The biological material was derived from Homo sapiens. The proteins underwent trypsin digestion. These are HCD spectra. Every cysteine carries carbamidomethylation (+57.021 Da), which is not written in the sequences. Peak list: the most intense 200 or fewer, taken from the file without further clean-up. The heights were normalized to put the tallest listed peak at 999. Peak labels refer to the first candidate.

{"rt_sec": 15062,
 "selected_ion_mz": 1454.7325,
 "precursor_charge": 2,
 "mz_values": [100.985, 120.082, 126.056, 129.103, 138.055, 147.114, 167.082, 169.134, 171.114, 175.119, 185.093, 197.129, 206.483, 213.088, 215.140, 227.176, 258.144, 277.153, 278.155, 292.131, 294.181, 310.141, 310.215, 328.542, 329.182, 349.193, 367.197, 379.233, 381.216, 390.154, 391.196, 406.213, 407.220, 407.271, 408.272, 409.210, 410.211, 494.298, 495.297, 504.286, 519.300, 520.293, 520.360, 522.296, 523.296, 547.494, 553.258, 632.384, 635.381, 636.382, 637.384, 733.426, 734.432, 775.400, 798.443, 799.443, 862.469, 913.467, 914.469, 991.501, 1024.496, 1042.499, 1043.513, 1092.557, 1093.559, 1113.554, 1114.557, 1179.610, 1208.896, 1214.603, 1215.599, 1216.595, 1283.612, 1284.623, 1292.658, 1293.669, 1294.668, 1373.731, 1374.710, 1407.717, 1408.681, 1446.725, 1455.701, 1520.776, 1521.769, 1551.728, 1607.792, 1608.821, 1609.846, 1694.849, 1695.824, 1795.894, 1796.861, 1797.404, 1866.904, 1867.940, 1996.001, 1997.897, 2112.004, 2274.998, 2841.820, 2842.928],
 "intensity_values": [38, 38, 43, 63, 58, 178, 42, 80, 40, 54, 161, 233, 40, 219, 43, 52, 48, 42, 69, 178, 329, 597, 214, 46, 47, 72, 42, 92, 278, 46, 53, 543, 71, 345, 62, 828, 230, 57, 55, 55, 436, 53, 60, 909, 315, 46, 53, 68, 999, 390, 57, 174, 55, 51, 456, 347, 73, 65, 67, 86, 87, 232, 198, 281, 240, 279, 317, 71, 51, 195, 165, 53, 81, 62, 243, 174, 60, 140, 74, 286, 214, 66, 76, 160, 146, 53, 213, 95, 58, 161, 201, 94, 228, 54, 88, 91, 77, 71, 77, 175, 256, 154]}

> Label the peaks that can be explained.
129.103 = y1-H2O; 147.114 = y1; 169.134 = internal-PV-CO; 171.114 = internal-LG; 185.093 = a2; 197.129 = internal-PV; 213.088 = b2; 215.140 = internal-IT; 227.176 = internal-IL; 278.155 = y2; 292.131 = b3-H2O; 294.181 = internal-PPV; 310.141 = b3; 310.215 = internal-PVI; 349.193 = y3; 381.216 = a4; 391.196 = b4-H2O; 406.213 = y4; 407.220 = y4+i; 409.210 = b4; 410.211 = b4+i; 494.298 = a5; 504.286 = b5-H2O; 519.300 = y5; 522.296 = b5; 523.296 = b5+i; 632.384 = y6; 635.381 = b6; 636.382 = b6+i; 637.384 = b6+2i; 733.426 = y7; 734.432 = y7+i; 798.443 = b7; 799.443 = b7+i; 862.469 = y8; 913.467 = b8; 914.469 = b8+i; 991.501 = y9; 1024.496 = b9-H2O; 1042.499 = b9; 1092.557 = y10; 1093.559 = y10+i; 1113.554 = b10; 1114.557 = b10+i; 1214.603 = b11; 1215.599 = b11+i; 1216.595 = b11+2i; 1283.612 = b12-H2O; 1284.623 = b12-H2O+i; 1292.658 = y12; 1293.669 = y12+i; 1294.668 = y12+2i; 1407.717 = y13; 1520.776 = y14; 1521.769 = y14+i; 1607.792 = y15; 1694.849 = y16; 1795.894 = y17; 1866.904 = y18; 1996.001 = y19

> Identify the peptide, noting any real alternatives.
DPPVILYDEATSSLDSITEETILGAMK - very strong

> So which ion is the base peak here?
mz=635.381; ion=b6; description=the first 6 residues (DPPVIL), charge 1+

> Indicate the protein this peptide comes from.
Iron-sulfur clusters transporter ABCB7, mitochondrial (ABCB7, O75027), residues 626 to 652.

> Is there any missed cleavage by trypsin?
The peptide contains none.

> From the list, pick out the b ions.
b2, b3, b4, b5, b6, b7, b8, b9, b10 and b11.